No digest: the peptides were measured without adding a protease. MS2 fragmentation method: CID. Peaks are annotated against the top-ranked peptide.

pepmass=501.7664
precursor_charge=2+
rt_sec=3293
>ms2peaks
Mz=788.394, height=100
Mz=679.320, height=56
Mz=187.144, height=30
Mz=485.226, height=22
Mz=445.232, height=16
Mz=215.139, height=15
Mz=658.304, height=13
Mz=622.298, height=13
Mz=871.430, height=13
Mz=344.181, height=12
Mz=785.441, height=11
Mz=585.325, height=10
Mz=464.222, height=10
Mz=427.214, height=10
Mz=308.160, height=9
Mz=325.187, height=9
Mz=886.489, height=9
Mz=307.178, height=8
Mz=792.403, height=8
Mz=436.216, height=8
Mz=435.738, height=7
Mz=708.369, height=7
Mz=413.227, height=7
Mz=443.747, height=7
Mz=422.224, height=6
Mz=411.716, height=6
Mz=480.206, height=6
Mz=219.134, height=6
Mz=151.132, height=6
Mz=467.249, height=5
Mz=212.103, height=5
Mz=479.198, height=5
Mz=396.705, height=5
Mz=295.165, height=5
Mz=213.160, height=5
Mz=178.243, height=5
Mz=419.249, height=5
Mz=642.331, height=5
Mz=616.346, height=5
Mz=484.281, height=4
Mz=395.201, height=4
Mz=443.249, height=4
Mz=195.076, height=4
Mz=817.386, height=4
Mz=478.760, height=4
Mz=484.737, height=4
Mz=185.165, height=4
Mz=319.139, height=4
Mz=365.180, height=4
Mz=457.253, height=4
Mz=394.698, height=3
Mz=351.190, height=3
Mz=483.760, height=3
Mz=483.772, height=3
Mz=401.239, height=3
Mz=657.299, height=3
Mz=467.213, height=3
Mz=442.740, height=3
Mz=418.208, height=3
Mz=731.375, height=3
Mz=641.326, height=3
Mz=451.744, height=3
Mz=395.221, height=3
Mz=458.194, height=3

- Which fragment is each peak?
  295.165: y2 +YL | 616.346: y5 +AHI | 731.375: y6 +D | 788.394: y7 +G | 394.698: y7++ | 215.139: b2 +TL | 708.369: b7 | 871.430: b8 +Y | 436.216: b8++ | 427.214: b8-H2O++ | 187.144: a2

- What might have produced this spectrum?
  TLGDAHIYL 99%
Another precursor seems to contribute: NPLGGFVHY (2+), giving 212.103: b2 | 319.139: y2 | 325.187: b3 | 418.208: y3 | 622.298: y5 | 679.320: y6 | 792.403: y7